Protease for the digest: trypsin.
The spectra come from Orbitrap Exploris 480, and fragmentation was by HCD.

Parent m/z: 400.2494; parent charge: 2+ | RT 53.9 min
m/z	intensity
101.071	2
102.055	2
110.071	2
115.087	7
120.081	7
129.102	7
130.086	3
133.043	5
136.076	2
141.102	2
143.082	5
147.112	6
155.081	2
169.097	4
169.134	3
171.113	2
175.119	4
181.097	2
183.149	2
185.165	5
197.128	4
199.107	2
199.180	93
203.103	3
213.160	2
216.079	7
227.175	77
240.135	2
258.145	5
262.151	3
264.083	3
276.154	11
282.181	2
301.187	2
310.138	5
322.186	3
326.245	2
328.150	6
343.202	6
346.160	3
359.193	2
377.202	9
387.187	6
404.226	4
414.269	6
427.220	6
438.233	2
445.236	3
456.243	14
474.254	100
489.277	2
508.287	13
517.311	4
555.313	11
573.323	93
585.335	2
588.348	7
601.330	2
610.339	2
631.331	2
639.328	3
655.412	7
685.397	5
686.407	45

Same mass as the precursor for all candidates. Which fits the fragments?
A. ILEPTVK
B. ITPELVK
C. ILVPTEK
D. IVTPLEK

Option C. A count of matched b and y ions gives 4 for A, 2 for B, 8 for C and 4 for D.

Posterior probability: 0.99
Marked peaks:
102.055	Imm-E
129.102	y1-H2O+
130.086	y1-NH3+
147.112	y1+
169.134	int VP-CO
171.113	int PT-CO
181.097	int PT-H2O
185.165	int LV-CO
197.128	int VP
199.107	int PT
199.180	a2+
213.160	int LV
227.175	b2+
258.145	y2-H2O+
276.154	y2+
310.138	int PTE-H2O
326.245	b3+
328.150	int PTE
359.193	y3-H2O+
377.202	y3+
427.220	int VPTE
456.243	y4-H2O+
474.254	y4+
555.313	y5-H2O+
573.323	y5+
686.407	y6+